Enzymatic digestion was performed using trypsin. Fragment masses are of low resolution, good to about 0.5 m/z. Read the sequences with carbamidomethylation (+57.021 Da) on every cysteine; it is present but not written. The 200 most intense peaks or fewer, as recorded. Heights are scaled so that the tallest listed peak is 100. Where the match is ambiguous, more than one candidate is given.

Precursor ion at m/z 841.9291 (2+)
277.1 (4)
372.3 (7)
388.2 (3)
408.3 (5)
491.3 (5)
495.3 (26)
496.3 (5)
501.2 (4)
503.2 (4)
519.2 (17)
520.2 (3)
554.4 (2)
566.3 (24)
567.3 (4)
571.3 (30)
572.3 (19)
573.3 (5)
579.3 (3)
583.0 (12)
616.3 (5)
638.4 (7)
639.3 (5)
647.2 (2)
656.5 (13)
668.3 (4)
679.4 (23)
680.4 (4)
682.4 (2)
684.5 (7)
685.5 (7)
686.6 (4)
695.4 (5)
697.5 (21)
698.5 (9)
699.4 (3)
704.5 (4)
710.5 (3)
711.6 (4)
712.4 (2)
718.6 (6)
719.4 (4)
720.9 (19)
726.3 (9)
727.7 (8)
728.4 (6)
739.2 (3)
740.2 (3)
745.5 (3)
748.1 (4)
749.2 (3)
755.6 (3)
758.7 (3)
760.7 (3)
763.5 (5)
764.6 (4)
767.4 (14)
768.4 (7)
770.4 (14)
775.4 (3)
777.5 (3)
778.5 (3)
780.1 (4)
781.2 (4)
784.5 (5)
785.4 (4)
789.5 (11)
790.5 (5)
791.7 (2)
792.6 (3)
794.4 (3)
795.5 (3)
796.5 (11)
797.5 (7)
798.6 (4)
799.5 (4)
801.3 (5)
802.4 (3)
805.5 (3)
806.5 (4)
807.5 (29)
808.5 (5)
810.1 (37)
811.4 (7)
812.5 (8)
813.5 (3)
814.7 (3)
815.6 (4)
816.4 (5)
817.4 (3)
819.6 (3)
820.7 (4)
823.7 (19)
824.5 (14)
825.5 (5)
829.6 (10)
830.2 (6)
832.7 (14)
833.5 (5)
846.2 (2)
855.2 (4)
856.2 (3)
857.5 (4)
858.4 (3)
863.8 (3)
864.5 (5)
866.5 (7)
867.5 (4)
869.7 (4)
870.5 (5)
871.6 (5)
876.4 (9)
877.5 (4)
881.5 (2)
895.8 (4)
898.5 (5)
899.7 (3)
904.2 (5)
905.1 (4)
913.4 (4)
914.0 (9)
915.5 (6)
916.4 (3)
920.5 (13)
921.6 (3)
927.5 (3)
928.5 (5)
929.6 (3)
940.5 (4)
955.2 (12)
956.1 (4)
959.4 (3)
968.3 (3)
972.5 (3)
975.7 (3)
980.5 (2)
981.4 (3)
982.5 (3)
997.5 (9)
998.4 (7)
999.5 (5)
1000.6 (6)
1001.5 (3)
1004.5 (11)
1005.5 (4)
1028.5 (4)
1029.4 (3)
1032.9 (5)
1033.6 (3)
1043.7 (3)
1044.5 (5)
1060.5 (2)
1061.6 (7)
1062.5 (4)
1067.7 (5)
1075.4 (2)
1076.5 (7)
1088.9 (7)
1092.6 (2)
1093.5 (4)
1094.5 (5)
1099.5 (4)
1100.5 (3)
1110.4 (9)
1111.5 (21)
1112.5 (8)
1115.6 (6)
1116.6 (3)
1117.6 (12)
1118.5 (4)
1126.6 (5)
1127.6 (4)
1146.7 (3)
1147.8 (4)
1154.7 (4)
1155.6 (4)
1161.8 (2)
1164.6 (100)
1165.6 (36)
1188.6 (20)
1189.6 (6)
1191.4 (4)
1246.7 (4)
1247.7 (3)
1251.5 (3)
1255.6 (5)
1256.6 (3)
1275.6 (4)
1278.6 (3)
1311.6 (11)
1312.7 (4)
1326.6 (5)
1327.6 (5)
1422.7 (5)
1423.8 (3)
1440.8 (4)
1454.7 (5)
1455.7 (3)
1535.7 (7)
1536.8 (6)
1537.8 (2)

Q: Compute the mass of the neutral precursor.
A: First m/z − 1.00728, then × 2: 1681.844 Da.

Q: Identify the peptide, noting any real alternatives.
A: LEEM[Oxidation]PFLQIASFNK
Match probability: 99%
Other candidates: -

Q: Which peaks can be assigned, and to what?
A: {"372.3": "b3", "408.3": "y3", "495.3": "y4", "496.3": "y4 isotope", "501.2": "b4-H2O", "519.2": "b4", "520.2": "b4 isotope", "566.3": "y5", "567.3": "y5 isotope", "583.0": "y10 2+", "616.3": "b5", "656.5": "y11 2+", "679.4": "y6", "680.4": "y6 isotope", "720.9": "y12 2+", "789.5": "y7-H2O", "807.5": "y7", "808.5": "y7 isotope", "876.4": "b7", "877.5": "b7 isotope", "920.5": "y8", "921.6": "y8 isotope", "1004.5": "b8", "1005.5": "b8 isotope", "1067.7": "y9", "1099.5": "b9-H2O", "1117.6": "b9", "1118.5": "b9 isotope", "1146.7": "y10-H2O", "1164.6": "y10", "1165.6": "y10 isotope", "1188.6": "b10", "1189.6": "b10 isotope", "1275.6": "b11", "1311.6": "y11", "1312.7": "y11 isotope", "1440.8": "y12"}

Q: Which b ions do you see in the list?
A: b3, b4, b5, b7, b8, b9, b10 and b11.